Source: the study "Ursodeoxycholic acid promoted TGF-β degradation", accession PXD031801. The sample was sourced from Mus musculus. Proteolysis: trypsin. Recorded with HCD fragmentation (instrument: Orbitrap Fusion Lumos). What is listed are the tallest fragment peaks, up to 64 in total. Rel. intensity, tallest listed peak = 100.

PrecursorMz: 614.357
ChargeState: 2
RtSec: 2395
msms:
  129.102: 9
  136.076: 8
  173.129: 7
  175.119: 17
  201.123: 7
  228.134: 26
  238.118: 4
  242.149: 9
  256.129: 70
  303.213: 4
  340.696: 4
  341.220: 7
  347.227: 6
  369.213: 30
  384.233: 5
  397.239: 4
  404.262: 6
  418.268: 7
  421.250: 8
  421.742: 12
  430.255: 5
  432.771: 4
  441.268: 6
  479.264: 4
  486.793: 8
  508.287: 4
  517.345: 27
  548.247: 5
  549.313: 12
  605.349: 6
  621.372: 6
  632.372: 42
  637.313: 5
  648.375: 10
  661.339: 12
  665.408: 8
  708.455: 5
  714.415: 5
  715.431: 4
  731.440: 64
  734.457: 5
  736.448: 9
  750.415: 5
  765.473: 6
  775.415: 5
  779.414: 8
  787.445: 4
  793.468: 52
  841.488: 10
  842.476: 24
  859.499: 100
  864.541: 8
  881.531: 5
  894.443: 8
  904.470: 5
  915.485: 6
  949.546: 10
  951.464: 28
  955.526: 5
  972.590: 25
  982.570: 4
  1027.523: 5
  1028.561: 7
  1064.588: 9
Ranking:
1) [+27.9949]-NLLQVDLTKR: 85%
Modified residues: formylation on the N-terminus
Chemical formula: C53H94N16O17
Calculated mass: 1226.6983 Da
Observed mass: 1226.699 Da
Order taken from the database: N1-L2
Peak labels:
- 175.119: y1+
- 228.134: a2+
- 238.118: b2-H2O+
- 242.149: LQ internal
- 256.129: b2+
- 303.213: y2+
- 341.220: a3+
- 369.213: b3+
- 404.262: y3+
- 421.250: y7-H2O++
- 421.742: y7-NH3++
- 430.255: y7++
- 479.264: b4-H2O+
- 486.793: y8++
- 517.345: y4+
- 605.349: parent-H2O++
- 632.372: y5+
- 714.415: y6-NH3+
- 731.440: y6+
- 841.488: y7-H2O+
- 842.476: y7-NH3+
- 859.499: y7+
- 972.590: y8+